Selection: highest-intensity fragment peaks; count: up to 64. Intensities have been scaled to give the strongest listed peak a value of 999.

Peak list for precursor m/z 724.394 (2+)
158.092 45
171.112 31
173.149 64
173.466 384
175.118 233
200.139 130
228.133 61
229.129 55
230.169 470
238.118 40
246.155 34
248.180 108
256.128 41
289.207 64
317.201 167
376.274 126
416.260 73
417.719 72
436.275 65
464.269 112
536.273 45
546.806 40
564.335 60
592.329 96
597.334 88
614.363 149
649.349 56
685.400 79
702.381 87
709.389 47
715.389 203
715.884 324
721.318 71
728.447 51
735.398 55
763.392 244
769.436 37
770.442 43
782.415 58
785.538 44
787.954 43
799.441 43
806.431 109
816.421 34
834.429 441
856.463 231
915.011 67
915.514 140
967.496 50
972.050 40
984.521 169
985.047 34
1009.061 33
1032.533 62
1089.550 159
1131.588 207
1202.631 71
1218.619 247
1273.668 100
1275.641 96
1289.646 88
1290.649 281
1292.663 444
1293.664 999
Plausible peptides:
1. [+229.1629]-SFQGNAPTGLAR - confident, 99%
PTMs: a TMT 6/10/11-plex tag on the N-terminus
Elemental formula: C60[13C]4H103N18[15N]O19
Theoretical neutral mass: 1446.7782 Da
Backbone bonds with an ion: 10 of 11
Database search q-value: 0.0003
From protein: Peptidase S8/S53 domain-containing protein (CTHT_0047840, G0SAU7)
Organism: Chaetomium thermophilum
Precursor neutral mass: 1446.773 Da
Interpreted peaks: 158.092 (y_1-NH3), 171.112 (int. GL), 175.118 (y_1), 229.129 (y_2-NH3), 230.169 (tag ion), 238.118 (int. PTG-H2O), 246.155 (y_2), 256.128 (int. PTG), 289.207 (a_1), 317.201 (b_1), 416.260 (y_4), 436.275 (a_2), 464.269 (b_2), 564.335 (a_3), 592.329 (b_3), 597.334 (y_6-NH3), 614.363 (y_6), 649.349 (b_4), 685.400 (y_7), 715.389 (precursor-H2O 2+), 715.884 (precursor-NH3 2+), 735.398 (a_5), 763.392 (b_5), 782.415 (y_8-NH3), 799.441 (y_8), 806.431 (a_6), 816.421 (b_6-H2O), 834.429 (b_6), 856.463 (y_9), 967.496 (y_10-NH3), 984.521 (y_10), 1032.533 (b_8), 1089.550 (b_9), 1131.588 (y_11), 1202.631 (b_10), 1273.668 (b_11)

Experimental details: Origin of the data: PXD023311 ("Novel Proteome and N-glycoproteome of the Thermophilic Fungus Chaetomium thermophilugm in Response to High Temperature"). Organism(s): Thermochaetoides thermophila. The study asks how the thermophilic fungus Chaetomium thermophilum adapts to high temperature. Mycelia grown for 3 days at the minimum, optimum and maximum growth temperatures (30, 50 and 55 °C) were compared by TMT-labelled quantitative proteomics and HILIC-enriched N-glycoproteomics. Sample details: strain: CGMCC 3.17990; material: mycelium; medium: CCM medium; time: 3 days growth; temperature: 30, 50 and 55 °C mixed in one TMT set; fraction: 1. The peptides result from digestion with trypsin. The instrument in this experiment was Q Exactive Plus; ions were fragmented by HCD.